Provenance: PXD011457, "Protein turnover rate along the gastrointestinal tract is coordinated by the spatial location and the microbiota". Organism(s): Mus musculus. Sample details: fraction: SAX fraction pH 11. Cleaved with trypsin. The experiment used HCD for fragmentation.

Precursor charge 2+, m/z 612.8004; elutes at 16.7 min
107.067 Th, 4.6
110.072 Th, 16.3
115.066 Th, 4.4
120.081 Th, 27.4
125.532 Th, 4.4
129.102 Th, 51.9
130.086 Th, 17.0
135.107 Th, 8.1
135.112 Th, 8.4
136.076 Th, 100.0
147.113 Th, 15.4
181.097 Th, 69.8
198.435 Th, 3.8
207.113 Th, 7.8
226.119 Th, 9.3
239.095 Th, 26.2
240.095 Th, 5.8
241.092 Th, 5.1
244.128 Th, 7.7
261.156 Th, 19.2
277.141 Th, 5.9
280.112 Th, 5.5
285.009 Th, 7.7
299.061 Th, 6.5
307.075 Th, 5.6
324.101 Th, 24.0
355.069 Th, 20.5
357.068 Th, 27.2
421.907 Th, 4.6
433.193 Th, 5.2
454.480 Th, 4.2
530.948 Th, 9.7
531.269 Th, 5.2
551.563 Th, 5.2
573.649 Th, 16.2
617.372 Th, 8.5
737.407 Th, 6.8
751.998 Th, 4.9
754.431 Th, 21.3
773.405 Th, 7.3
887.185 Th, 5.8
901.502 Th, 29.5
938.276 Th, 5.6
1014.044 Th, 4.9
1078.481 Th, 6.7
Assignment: YC[Carbamidomethyl]FHRTVNK (near certain)
Precursor error: -0.6 ppm
Explained intensity: 54%
Backbone bonds with an ion: 7 of 8
Species: Mus musculus
Neutral mass: 1223.586 Da
Residues the ladder does not order: R5-T6
Assigned peaks: 110.072 (imm H); 120.081 (imm F); 129.102 (y1-H2O); 130.086 (y1-NH3); 136.076 (imm Y); 147.113 (y1); 244.128 (y2-NH3); 261.156 (y2); 324.101 (b2); 433.193 (b6²⁺); 531.269 (y8²⁺); 617.372 (y5); 737.407 (y6-NH3); 754.431 (y6); 901.502 (y7); 1078.481 (b8)